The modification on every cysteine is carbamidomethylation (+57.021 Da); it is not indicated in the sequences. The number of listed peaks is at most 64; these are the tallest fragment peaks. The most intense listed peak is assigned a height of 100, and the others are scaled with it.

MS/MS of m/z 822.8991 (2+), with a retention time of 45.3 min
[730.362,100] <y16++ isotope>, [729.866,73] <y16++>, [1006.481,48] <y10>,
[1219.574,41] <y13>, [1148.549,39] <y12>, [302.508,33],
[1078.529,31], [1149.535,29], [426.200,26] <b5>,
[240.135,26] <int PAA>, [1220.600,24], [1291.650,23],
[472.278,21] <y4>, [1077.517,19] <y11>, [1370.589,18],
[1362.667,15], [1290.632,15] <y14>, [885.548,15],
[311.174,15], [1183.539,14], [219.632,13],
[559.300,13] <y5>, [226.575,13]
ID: GEPAAAAAPEAGASPVEK with a sodium ion in place of a proton (+21.982 Da) (unlocalised), 0.40; anything else, 0.60
Neutral mass: 1643.784 Da

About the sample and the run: Organism of origin: Homo sapiens. Proteins were digested with trypsin. Fragmented using HCD.